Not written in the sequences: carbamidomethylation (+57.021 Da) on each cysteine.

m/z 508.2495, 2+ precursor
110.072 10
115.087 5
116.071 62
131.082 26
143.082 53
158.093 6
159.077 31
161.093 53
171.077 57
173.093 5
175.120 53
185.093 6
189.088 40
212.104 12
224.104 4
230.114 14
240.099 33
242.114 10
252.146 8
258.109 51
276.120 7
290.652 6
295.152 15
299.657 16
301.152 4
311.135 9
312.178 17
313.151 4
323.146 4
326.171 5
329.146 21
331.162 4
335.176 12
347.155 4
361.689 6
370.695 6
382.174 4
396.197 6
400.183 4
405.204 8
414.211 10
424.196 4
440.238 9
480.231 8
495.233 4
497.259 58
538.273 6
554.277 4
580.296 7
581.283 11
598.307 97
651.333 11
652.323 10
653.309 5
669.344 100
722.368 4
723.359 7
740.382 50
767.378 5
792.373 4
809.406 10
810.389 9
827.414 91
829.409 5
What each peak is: 669.344 y6, 598.307 y5, 827.414 y8, 497.259 y4, 171.077 b2-H2O, 175.120 y1, 143.082 internal AA, 161.093 a2, 258.109 b3-H2O, 740.382 y7, 189.088 b2, 159.077 internal SA, 131.082 internal SA-CO, 329.146 b4-H2O, 312.178 y2, 299.657 y5(2+), 295.152 y2-NH3, 230.114 internal SAA, 335.176 y6(2+), 212.104 internal SAA-H2O, 581.283 y5-NH3, 651.333 y6-H2O, 652.323 y6-NH3, 110.072 imm. H, 414.211 y8(2+), 809.406 y8-H2O, 810.389 y8-NH3, 440.238 y3, 405.204 y8-H2O(2+), 480.231 y4-NH3, 723.359 y7-NH3, 580.296 y5-H2O, 276.120 b3, 370.695 y7(2+), 290.652 y5-H2O(2+), 158.093 y1-NH3, 361.689 y7-H2O(2+), 115.087 internal AA-CO, 326.171 y6-H2O(2+), 173.093 internal AT, 722.368 y7-H2O, 301.152 internal AATG, 331.162 internal TSAA, 424.196 internal TGQH, 400.183 b5-H2O, 347.155 b4, 323.146 internal GQH
Proposed sequence: STSAATGQHR
ID confidence: 99%
Chemical formula: C39H66N16O16
Matched intensity: 86%
Measured neutral mass: 1014.484 Da
Peptide ends: one end was not made by the enzyme
Residues the ladder does not order: S1-T2

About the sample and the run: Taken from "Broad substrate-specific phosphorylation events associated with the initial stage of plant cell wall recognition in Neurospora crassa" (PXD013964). The sample was taken from Neurospora crassa. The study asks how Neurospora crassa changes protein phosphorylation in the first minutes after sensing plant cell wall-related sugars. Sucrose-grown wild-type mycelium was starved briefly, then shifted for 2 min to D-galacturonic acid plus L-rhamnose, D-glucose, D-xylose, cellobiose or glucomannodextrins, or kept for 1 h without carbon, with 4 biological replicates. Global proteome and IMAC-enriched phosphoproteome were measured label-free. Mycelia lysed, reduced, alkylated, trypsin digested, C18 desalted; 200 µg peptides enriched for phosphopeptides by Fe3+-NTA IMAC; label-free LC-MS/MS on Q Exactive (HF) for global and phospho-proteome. Experimental condition: strain: FGSC 2489; genotype: wild type; medium: Vogel's salts, pre-grown on 2% sucrose; treatment: cellobiose; dose: 0.5%; time: 2 minute. enzyme=trypsin.